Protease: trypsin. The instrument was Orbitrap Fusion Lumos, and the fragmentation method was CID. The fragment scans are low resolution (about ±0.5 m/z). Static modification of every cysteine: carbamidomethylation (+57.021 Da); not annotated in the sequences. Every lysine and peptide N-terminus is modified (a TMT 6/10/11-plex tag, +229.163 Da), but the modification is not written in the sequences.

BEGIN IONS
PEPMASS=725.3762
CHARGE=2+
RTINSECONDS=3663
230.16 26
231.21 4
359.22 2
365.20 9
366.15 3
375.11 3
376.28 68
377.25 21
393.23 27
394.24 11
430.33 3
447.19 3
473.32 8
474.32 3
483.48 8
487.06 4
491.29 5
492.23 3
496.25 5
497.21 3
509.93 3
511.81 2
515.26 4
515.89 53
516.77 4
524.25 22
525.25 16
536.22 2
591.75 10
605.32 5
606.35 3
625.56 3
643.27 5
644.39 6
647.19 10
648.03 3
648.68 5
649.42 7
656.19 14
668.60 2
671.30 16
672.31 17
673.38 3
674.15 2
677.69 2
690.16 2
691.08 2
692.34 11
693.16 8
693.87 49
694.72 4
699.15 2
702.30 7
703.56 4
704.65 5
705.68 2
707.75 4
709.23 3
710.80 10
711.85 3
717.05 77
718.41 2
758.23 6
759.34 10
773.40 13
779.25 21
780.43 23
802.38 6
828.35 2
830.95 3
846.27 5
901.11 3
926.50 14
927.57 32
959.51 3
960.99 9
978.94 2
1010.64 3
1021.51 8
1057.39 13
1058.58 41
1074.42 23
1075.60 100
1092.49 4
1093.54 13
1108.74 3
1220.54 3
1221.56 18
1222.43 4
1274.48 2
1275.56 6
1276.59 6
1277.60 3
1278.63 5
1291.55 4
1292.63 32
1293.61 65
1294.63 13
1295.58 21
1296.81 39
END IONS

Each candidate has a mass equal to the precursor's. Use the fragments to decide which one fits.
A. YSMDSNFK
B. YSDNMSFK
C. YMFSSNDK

Candidate C. Matched b and y ions: 5 for A, 6 for B and 13 for C.

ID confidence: firm, 99%
Marked peaks:
  359.22 y1-NH3
  365.20 a1
  376.28 y1
  377.25 y1 isotope
  393.23 b1
  473.32 y2-H2O
  491.29 y2
  496.25 a2
  524.25 b2
  605.32 y3
  643.27 a3
  671.30 b3
  692.34 y4
  779.25 y5
  926.50 y6
  959.51 b6
  1057.39 b7-NH3 or y7
  1074.42 b7